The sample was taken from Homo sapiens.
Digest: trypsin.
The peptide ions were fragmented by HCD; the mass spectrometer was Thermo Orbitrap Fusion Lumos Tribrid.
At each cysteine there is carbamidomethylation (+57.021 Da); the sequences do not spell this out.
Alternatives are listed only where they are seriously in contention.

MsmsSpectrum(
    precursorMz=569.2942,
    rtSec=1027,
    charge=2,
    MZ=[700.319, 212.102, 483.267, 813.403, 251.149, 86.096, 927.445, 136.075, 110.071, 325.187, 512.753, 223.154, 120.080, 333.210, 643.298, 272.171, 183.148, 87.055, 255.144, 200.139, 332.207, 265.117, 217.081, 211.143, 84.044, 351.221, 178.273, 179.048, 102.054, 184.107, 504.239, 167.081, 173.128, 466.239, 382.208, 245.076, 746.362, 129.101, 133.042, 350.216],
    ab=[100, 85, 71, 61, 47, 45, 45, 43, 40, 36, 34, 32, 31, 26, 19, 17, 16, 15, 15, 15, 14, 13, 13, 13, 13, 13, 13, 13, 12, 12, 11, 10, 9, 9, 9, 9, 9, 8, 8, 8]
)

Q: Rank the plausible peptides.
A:
1. LPNLGCPNPR - secure, 99%

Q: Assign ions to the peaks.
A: {"L/I immonium": 86.096, "N immonium": 87.055, "C(cam) immonium": 133.042, "a2": 183.148, "internal-PN-28": 184.107, "b2": 211.143, "internal-PN": 212.102, "y2-17": 255.144, "y2": 272.171, "b3": 325.187, "internal-PNLG": 382.208, "y4-17": 466.239, "y4": 483.267, "y9-17^2": 504.239, "y9^2": 512.753, "y5": 643.298, "y6": 700.319, "y7": 813.403, "y8": 927.445}

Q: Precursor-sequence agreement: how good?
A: The error is -1.9 ppm relative to the theoretical m/z of 569.2953.

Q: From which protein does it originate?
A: CCN family member 1 (CCN1, O00622), residues 140 to 149.